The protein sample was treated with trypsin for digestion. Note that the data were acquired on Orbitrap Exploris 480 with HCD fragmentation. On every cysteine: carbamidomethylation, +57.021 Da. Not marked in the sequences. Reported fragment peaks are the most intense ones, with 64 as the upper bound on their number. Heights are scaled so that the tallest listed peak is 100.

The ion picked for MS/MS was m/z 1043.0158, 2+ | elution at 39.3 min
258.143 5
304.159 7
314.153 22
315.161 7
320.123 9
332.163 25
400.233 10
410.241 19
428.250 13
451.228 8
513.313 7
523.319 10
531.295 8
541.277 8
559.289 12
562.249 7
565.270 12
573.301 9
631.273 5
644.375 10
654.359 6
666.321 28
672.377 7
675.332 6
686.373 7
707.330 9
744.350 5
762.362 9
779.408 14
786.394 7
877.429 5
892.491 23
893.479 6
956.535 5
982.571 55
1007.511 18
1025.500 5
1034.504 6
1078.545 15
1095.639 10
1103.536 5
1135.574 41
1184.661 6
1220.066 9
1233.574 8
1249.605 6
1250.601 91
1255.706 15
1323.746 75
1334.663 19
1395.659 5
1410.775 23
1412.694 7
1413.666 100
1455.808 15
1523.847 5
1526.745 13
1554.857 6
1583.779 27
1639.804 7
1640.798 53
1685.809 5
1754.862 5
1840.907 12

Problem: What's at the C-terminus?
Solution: Arginine (R)

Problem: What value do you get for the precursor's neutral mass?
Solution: Subtract 1.00728 from the m/z and multiply the result by 2: 2084.017 Da.

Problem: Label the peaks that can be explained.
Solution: internal SLG 258.143, y2 304.159, b3-H2O 314.153, b3 332.163, y3 451.228, a6 531.295, b6-H2O 541.277, b6 559.289, y4 565.270, b7-H2O 654.359, y5 666.321, b7 672.377, y12^2 707.330, y6 779.408, y16^2 877.429, y7 892.491, y8 1007.511, precursor-NH3^2 1034.504, b11 1078.545, y10 1135.574, y11-NH3 1233.574, y11 1250.601, y12-H2O 1395.659, y12 1413.666, y13 1526.745, y14 1583.779, y15 1640.798, y17 1840.907

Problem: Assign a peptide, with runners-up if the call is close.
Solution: {"IMSLGGLYN[Deamidated]GADLLTNFER": "99%"}

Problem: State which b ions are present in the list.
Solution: b3, b6, b7 and b11.

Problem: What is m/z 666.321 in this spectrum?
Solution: The peak at m/z 666.321 is y5: the last 5 residues (TNFER), charge 1+.